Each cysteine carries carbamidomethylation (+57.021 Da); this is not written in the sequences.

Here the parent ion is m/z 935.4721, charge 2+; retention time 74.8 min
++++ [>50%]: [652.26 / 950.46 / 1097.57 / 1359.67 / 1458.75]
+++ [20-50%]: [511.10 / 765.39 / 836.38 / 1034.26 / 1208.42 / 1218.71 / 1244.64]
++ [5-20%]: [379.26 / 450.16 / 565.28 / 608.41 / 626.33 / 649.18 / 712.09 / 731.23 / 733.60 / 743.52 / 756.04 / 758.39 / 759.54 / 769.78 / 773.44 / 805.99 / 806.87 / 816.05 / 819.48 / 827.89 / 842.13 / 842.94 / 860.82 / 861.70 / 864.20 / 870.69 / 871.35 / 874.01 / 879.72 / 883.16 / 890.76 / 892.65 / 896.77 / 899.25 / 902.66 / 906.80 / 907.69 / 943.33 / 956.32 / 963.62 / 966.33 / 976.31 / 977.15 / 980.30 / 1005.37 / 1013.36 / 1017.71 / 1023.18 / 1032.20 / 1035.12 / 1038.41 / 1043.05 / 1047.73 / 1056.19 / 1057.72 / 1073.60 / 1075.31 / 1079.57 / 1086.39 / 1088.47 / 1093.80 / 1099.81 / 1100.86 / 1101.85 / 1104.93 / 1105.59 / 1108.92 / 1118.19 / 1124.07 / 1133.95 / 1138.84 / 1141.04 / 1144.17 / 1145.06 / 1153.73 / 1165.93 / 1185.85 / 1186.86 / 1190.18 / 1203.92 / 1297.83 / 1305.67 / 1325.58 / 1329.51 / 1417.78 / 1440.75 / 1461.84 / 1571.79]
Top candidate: GQILVDFFNALSDATMK
Confidence: almost certain, 99%
Mods: none
Formula: C84H132N20O26S
Precursor error: -2.5 ppm
Intensity explained: 39%
Precursor neutral mass: 1868.930 Da
Assignments: 1359.67 = y12; 1458.75 = y13; 1097.57 = y10; 652.26 = y6; 950.46 = y9; 765.39 = y7; 836.38 = y8; 1218.71 = b11; 1244.64 = y11; 1105.59 = b10; 450.16 = y4; 379.26 = y3; 1571.79 = y14; 1305.67 = b12; 565.28 = y5; 626.33 = b6; 1079.57 = y10-H2O; 773.44 = b7; 892.65 = a8; 608.41 = b6-H2O; 1440.75 = y13-H2O

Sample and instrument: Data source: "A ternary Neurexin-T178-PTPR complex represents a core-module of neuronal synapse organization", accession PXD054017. The study covers Mus musculus and Rattus norvegicus. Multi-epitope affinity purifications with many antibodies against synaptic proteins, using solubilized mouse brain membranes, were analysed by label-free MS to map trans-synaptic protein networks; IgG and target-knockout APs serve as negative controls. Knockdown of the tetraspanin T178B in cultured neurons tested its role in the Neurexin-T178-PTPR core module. Sample conditions: material: brain membrane fraction; treatment: affinity purification with anti-NRX1-3; method: Orbitrap Elite, CID top10. Proteins were subjected to digestion with trypsin. The fragmentation method was CID. The fragment scans are low resolution (about ±0.5 m/z).